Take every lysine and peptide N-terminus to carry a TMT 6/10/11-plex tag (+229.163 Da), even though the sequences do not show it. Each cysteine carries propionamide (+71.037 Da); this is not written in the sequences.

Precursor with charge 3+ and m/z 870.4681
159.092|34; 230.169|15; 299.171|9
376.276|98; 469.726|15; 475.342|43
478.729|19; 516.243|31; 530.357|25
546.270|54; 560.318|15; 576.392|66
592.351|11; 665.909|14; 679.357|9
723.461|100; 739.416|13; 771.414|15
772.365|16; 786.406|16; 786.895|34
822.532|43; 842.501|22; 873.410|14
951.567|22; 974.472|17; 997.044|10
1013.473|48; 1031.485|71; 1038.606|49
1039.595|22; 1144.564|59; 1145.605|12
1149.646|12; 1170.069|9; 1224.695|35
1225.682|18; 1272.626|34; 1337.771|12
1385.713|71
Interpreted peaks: y1 +K at 376.276, y2 +V at 475.342, y3 +T at 576.392, y4 +F at 723.461, y5 +V at 822.532, y6 +E at 951.567, y7 +S at 1038.606, y8 +W at 1224.695, y9 +I at 1337.771, b4 at 546.270, b6 +PE at 772.365, b7 +T at 873.410, b8 +T at 974.472, b9 +G at 1031.485, b10 +I at 1144.564, b11 +Q at 1272.626, b12 +I at 1385.713, b9-H2O at 1013.473, int GIQ at 299.171, int IWSE at 516.243, imm. W at 159.092, whole tag at 230.169
ID: GGSDPETTGIQIWSEVFTVK - 99%
Modifications: only the fixed ones
Theoretical neutral mass: 2608.3790 Da
Error: +1.3 ppm
Cleavages seen: 15 of 19
Species: Mus musculus
Precursor neutral mass: 2608.382 Da
Order taken from the database: G1-D4, P5-E6

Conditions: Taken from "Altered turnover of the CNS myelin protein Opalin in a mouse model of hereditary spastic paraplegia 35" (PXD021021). Organism(s): Mus musculus. The study asks how loss of fatty acid 2-hydroxylase (FA2H), the cause of spastic paraplegia 35, changes the protein make-up of central nervous system myelin. Brain myelin from wild-type and FA2H knockout mice aged 6, 13 and 17 months was compared by TMT-labelled quantitative proteomics. Sample conditions: material: brain myelin; mixed conditions: wild type and FA2H knockout at 6, 13 and 17 months. Protease: trypsin. The mass spectrometer was LTQ Orbitrap Velos. Fragment m/z values are singly charged equivalents where a charge could be assigned, and as recorded otherwise.